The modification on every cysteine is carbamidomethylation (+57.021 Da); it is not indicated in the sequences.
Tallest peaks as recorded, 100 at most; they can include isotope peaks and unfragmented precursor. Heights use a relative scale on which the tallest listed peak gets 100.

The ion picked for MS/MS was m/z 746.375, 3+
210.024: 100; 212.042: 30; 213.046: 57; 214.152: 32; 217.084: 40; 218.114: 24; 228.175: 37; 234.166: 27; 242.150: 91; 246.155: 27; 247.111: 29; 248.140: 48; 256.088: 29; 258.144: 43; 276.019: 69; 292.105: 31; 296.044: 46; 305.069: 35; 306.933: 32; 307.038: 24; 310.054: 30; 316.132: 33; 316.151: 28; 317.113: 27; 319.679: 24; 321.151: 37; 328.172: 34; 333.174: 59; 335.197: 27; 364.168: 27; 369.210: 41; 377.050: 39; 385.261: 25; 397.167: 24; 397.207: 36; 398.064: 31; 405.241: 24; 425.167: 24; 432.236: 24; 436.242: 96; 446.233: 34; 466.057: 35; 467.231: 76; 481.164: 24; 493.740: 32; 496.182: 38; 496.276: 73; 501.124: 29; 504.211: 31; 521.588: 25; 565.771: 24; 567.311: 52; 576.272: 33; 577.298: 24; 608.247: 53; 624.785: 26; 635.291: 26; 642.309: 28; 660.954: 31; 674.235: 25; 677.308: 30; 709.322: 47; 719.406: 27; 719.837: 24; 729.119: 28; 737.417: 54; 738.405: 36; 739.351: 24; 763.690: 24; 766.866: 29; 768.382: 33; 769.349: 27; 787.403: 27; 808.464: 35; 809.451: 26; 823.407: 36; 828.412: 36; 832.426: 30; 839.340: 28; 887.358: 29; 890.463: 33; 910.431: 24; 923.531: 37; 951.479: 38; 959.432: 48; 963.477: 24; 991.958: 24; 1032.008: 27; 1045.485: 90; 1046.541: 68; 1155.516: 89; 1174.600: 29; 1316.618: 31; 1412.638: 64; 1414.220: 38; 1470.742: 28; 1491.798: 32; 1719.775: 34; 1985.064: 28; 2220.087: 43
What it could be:
* QLPLGEVAQQQYDSMITSTK - probable, 90%
Molecular formula: C96H157N25O34S | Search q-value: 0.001 | From protein: Exoribonuclease II, mitochondrial (DSS1, P39112) | Residues: 773-792 | Order not shown by the fragments: Q1-L2, P3-V7, Y12-D13, S14-I16, S18-K20
Fragment matches:
  335.20 y3
  436.24 y4
  1045.49 y9
  242.15 b2
  737.42 b7
  808.46 b8
  1470.74 b13
  1155.52 y10-H2O
  642.31 y11-H2O 2+
  1412.64 y12-NH3
  1046.54 y19-NH3 2+
  719.41 b7-H2O
  1174.60 b11-H2O
  214.15 a2

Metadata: Biological source: Saccharomyces cerevisiae. Recorded for this sample: material: mitochondria. Digested with trypsin. Instrument for these spectra: impact II. Fragment m/z values are singly charged equivalents where a charge could be assigned, and as recorded otherwise.